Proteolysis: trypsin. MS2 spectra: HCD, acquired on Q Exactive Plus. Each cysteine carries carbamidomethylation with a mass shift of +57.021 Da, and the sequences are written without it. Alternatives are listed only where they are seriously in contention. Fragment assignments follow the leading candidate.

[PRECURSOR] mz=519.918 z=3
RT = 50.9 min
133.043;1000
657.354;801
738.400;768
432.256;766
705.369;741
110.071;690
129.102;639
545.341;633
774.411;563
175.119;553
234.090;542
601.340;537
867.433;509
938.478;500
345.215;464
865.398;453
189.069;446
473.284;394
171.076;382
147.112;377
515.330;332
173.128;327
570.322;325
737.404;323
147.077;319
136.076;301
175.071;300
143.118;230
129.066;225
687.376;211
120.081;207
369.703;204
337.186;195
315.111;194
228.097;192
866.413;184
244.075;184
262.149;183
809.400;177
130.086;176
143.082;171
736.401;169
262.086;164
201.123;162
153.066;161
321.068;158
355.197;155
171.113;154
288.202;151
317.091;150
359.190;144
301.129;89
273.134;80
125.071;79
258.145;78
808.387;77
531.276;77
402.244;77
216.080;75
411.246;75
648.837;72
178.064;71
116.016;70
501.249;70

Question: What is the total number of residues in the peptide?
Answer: 14 residues in total.

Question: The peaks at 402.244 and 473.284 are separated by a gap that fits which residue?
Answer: With a residue mass of 71.037, alanine (A) matches the gap of 71.040.

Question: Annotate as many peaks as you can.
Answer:
  110.071 immonium H
  133.043 a1
  175.119 y1
  234.090 a2
  244.075 b2-H2O
  262.086 b2
  288.202 y2
  315.111 b3-H2O
  359.190 int(ASSL)
  369.703 y6++
  402.244 y3
  473.284 y4
  601.340 y5
  648.837 y12++
  738.400 y6
  867.433 y7
  938.478 y8

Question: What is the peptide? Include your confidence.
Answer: CTASSLAEHQANLR (confident)

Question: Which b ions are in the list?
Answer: b2.